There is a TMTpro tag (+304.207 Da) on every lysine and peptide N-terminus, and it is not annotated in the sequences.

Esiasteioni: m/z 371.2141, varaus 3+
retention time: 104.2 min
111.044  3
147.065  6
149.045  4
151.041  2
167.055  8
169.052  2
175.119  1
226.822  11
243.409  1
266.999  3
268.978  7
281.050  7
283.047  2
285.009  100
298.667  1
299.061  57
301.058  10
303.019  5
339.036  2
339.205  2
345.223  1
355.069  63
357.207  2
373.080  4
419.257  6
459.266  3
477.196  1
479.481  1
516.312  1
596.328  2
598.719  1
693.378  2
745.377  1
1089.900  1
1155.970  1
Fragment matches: 175.119 y1 +R, 345.223 y3 +AV, 459.266 y4 +N, 596.328 y5 +H, 298.667 y5++, 693.378 y6 +P, 419.257 b1 +N, 516.312 b2 +P
Candidates:
  NPHNAVR - 0.90
Mods: only the fixed ones
Formula: C41[13C]7H79N15[15N]2O13
Calculated mass: 1110.6219 Da
Mass error: -1.3 ppm
Intensity explained: 6%
Bond coverage: 5 of 6
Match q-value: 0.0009
Source protein: Small ribosomal subunit protein uS5 (rpsE, Q6MJ29)
Species: Bdellovibrio bacteriovorus
Precursor neutral mass: 1110.620 Da
Residues whose order the peaks leave open: A5-V6

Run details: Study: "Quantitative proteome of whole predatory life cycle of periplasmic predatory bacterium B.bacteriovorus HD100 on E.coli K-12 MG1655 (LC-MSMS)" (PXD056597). Taxonomy: Bdellovibrio bacteriovorus HD100. Sample details: strain: HD100 and K-12 MG1655; material: cell pellet; genotype: wild type; medium: Ca/HEPES buffer. Digested with trypsin. Analysis was carried out on Orbitrap Fusion Lumos.